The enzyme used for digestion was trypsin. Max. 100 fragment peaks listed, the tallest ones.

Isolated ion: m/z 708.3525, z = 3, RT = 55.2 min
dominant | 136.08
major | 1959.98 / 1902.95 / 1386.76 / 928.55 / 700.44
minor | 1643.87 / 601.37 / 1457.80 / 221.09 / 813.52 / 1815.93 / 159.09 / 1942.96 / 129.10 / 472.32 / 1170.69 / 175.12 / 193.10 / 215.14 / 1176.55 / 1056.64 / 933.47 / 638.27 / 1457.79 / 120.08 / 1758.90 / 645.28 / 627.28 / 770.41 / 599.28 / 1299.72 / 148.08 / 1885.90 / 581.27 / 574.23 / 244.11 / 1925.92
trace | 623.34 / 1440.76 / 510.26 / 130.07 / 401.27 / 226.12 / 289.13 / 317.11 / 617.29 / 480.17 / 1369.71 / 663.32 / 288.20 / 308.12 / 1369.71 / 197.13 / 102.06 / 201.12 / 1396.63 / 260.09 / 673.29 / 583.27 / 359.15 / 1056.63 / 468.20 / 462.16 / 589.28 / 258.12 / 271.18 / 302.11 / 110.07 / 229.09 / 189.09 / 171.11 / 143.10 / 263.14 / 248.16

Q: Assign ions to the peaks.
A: 288.20 [y2], 472.32 [y4], 601.37 [y5], 700.44 [y6], 813.52 [y7], 928.55 [y8], 1056.64 [y9], 1170.69 [y10], 1299.72 [y11], 1386.76 [y12], 1457.80 [y13], 1643.87 [y14], 1758.90 [y15], 1815.93 [y16], 1902.95 [y17], 1959.98 [y18], 221.09 [b2], 308.12 [b3], 480.17 [b5], 271.18 [y2-NH3], 1942.96 [y18-NH3], 193.10 [a2], 258.12 [int(WA)], 260.09 [int(SGD)], 302.11 [int(DW)], 317.11 [int(GSGD)], 102.06 [Imm-E], 136.08 [Imm-Y], 159.09 [Imm-W]

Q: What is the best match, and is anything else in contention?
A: YGSGDWASENKDIVEALIR
Confidence in the match: 0.99
Next best: none close

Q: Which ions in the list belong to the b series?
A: b2, b3 and b5.

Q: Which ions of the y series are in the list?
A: y2, y4, y5, y6, y7, y8, y9, y10, y11, y12, y13, y14, y15, y16, y17 and y18.

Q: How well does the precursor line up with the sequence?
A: Using the theoretical m/z of 708.3516, one obtains an error of +1.2 ppm.